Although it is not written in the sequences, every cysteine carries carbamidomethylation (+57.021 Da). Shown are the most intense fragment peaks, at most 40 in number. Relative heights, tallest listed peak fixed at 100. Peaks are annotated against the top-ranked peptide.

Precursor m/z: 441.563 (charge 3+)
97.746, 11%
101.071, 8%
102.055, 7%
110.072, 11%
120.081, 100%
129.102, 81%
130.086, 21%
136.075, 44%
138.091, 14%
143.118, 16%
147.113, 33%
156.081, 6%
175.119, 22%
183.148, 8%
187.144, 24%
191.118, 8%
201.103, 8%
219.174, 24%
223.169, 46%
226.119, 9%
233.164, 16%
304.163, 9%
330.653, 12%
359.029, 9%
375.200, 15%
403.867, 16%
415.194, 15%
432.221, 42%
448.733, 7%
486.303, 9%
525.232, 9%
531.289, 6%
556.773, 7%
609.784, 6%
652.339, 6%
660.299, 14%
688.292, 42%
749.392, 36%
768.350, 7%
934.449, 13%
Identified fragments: immonium F 120.081, y1-H2O 129.102, immonium Y 136.075, y6 749.392, y1 147.113, y1-NH3 130.086, y10+++ 403.867, y6++ 375.200, a2 183.148, y9++ 556.773, y7++ 448.733, y5 652.339
Sequence: LPTDFPADRYK
P(correct): 99%
Not ruled out: -
Theoretical neutral mass: 1321.6667 Da | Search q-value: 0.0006

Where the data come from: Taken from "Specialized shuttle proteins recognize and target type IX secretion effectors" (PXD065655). Sample origin: Flavobacterium johnsoniae. Recorded for this sample: strain: CJ1827 (streptomycin-resistant derivative of ATCC 17061); material: cell lysate; medium: Casitone Yeast Extract (CYE); extract: anti-GFP co-immunoprecipitation after DSSO cross-linking. The digest was prepared with trypsin. The data come from Q Exactive Plus. Note that fragments of known charge are reported as if singly charged.